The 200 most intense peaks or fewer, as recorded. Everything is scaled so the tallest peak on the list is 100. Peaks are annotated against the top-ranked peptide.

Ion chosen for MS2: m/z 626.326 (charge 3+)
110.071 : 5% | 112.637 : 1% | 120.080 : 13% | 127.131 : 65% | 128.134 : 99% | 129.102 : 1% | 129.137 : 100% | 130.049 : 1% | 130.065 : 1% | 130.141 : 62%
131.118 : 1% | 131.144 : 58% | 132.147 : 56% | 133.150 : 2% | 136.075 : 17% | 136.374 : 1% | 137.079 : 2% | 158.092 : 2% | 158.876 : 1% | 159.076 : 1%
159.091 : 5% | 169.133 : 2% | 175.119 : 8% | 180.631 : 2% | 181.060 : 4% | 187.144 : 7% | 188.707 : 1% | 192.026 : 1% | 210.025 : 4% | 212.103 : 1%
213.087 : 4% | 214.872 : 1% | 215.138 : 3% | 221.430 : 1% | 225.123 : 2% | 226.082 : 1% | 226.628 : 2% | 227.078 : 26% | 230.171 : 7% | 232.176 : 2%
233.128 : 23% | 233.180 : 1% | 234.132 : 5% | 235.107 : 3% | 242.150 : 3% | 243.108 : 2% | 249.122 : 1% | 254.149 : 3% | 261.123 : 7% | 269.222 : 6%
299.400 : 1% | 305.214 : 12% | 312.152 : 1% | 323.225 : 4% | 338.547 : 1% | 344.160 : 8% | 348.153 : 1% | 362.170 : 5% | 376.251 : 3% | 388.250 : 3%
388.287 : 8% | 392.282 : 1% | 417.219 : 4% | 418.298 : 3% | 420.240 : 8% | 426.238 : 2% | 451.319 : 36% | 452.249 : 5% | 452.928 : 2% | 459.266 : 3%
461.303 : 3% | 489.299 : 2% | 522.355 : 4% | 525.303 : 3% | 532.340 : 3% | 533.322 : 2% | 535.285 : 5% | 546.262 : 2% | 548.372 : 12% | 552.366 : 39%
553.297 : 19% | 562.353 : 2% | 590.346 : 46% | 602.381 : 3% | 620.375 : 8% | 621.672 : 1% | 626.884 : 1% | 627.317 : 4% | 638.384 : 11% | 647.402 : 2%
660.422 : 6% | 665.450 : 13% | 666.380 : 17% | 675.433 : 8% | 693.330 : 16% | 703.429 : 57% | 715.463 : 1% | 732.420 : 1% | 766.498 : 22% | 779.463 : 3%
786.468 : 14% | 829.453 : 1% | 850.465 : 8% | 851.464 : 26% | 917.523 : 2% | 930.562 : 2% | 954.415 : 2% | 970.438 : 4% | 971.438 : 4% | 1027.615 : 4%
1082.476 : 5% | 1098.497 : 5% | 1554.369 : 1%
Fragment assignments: 120.080 (Imm-F); 127.131 (reporter ion); 128.134 (reporter ion); 129.137 (reporter ion); 130.141 (reporter ion); 131.144 (reporter ion); 132.147 (reporter ion); 133.150 (reporter ion); 136.075 (Imm-Y); 137.079 (Imm-Y+i); 158.092 (y1-NH3); 175.119 (y1); 305.214 (cleaved tag); 417.219 (y3); 452.249 (b1); 489.299 (b2-CH4SO); 525.303 (a2); 535.285 (b2-H2O); 546.262 (y4); 553.297 (b2); 602.381 (b3-CH4SO); 638.384 (a3); 666.380 (b3); 693.330 (y5); 715.463 (b4-CH4SO); 779.463 (b4); 970.438 (y7); 971.438 (y7+i); 1098.497 (y8)
ID: [TMTpro]-M[Oxidation]TILQNYFEQNR
Estimated probability: 0.99
Calculated mass: 1875.9474 Da | Bond coverage: 9 of 11 | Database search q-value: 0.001 | Species: Rattus norvegicus | Observed mass: 1875.956 Da | Stretches of unproven order: N6-Y7, Q10-N11

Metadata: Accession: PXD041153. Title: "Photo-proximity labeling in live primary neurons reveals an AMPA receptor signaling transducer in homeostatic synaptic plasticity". Taxonomy: Rattus norvegicus. Photo-proximity labeling with antibody-conjugated flavin photocatalysts was used in live primary rat neurons to biotinylate and recover proteins near the GluA1 subunit of AMPA receptors. Enriched proteins were quantified by TMT multiplexed proteomics to find interactors, leading to a calcium sensor involved in homeostatic plasticity. Protein cleavage by trypsin. Instrument used: Orbitrap Exploris 480. Multiply charged fragments may be listed at their singly charged m/z, since the data were charge-deconvoluted.